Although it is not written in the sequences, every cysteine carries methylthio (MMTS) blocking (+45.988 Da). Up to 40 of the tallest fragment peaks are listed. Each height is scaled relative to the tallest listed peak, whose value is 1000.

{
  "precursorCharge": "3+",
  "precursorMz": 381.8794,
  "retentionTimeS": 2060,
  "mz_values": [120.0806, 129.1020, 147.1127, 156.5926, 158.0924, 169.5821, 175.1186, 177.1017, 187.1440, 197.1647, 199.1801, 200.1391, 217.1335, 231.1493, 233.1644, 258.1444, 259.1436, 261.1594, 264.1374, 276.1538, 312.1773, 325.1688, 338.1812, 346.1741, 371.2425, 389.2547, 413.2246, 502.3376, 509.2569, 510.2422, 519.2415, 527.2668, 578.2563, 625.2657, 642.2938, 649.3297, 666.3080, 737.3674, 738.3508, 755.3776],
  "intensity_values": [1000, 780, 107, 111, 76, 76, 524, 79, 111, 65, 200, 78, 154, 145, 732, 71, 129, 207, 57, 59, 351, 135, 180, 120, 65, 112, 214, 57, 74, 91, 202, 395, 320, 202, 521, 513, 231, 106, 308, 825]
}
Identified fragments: 175.1186 (y1), 312.1773 (y2), 156.5926 (y2++), 413.2246 (y3), 527.2668 (y4), 264.1374 (y4++), 642.2938 (y5), 755.3776 (y6), 389.2547 (b3), 502.3376 (b4), 158.0924 (y1-NH3), 509.2569 (y4-H2O), 510.2422 (y4-NH3), 625.2657 (y5-NH3), 737.3674 (y6-H2O), 738.3508 (y6-NH3), 259.1436 (b2-NH3), 371.2425 (b3-H2O), 233.1644 (internal FI-CO), 261.1594 (internal FI), 120.0806 (imm(F))
Candidates, best first:
- KFILDNTHR (confident)
Mass error: -2.9 ppm
Intensity explained: 63%
Bond coverage: 6 of 8
Neutral mass: 1142.616 Da
Residues the ladder does not order: K1-I3

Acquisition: Source species: Marchantia polymorpha. The protein sample was treated with trypsin for digestion. Measured on Orbitrap Exploris 480 (HCD).